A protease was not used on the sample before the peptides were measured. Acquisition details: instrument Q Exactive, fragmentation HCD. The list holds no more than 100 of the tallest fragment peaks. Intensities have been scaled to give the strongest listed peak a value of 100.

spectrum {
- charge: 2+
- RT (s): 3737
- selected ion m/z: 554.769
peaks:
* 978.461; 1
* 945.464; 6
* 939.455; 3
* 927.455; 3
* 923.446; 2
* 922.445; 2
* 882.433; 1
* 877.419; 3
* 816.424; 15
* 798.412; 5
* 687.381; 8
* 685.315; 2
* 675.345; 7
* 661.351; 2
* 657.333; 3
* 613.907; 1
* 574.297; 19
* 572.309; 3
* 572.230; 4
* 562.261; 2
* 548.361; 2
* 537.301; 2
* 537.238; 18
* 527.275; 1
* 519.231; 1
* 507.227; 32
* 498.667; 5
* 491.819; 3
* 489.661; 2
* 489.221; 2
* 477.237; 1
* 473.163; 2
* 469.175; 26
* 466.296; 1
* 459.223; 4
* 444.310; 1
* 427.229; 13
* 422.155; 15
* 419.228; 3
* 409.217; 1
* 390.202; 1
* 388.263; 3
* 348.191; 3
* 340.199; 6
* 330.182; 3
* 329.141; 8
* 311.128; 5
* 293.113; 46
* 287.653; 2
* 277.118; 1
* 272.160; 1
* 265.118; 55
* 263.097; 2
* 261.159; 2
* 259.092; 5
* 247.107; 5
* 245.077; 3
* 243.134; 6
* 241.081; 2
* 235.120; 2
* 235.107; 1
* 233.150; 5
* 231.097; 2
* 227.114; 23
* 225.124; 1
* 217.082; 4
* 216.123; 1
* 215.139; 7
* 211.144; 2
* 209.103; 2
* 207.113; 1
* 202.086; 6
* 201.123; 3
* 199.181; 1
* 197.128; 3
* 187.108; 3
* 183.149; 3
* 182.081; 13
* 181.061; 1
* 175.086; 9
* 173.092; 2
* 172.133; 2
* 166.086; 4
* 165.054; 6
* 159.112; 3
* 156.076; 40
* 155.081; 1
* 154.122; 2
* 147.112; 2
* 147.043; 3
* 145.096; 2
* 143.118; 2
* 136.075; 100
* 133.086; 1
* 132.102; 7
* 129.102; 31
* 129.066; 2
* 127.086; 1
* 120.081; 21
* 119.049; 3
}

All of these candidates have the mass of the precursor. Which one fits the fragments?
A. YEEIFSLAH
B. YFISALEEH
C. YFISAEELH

YEEIFSLAH, listed as A. Matching b and y ions: 11 for A, 4 for B and 4 for C.

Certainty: very high, 99%
Explained peaks:
- 120.081: immonium F
- 136.075: immonium Y
- 156.076: y1
- 201.123: int SL
- 207.113: int FS-CO
- 209.103: y2-H2O
- 215.139: int EI-CO
- 225.124: int EI-H2O
- 227.114: y2
- 231.097: int EE-CO
- 235.107: int FS
- 241.081: int EE-H2O
- 243.134: int EI
- 259.092: int EE
- 261.159: int IF
- 265.118: a2
- 272.160: int SLA
- 287.653: y5^2
- 293.113: b2
- 330.182: int IFS-H2O
- 340.199: y3
- 348.191: int IFS
- 390.202: int EIF
- 409.217: y4-H2O
- 419.228: int FSLA
- 422.155: b3
- 427.229: y4
- 477.237: int EIFS
- 574.297: y5
- 687.381: y6
- 798.412: y7-H2O
- 816.424: y7
- 927.455: y8-H2O
- 945.464: y8